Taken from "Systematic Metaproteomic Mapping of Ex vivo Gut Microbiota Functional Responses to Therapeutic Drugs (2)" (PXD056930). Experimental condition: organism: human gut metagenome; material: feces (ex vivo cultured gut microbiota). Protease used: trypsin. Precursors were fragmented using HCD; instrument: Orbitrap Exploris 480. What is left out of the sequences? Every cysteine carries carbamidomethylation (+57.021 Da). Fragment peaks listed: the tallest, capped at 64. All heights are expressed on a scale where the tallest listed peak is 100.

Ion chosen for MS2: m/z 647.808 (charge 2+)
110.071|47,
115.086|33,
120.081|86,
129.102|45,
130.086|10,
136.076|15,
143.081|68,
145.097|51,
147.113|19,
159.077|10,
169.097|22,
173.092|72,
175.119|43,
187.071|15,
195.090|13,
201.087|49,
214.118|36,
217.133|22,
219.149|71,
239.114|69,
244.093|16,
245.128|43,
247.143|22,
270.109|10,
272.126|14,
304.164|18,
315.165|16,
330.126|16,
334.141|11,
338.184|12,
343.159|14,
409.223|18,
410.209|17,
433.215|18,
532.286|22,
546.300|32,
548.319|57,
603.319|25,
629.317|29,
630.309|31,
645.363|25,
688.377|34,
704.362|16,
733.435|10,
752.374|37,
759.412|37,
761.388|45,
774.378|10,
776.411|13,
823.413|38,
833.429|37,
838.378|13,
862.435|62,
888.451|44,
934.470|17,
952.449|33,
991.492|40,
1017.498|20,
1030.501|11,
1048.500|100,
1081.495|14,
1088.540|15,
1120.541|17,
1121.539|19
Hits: {"AAAEEAGM[Oxidation]PLYR": "99%"}
Molecular formula: C55H87N15O19S
Intensity explained: 31%
Bonds covered: 8 of 11
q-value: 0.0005
Measured neutral mass: 1293.601 Da
Stretches of unproven order: G7-M8, P9-L10
Fragment matches: 175.119 is y1, 338.184 is y2, 548.319 is y4, 752.374 is y6, 823.413 is y7, 952.449 is y8, 1081.495 is y9, 143.081 is b2, 214.118 is b3, 343.159 is b4, 688.377 is y6-CH4SO, 759.412 is y7-CH4SO, 888.451 is y8-CH4SO, 1017.498 is y9-CH4SO, 1088.540 is y10-CH4SO, 115.086 is a2, 315.165 is a4, 272.126 is int AAE, 330.126 is int AEE, 136.076 is imm Y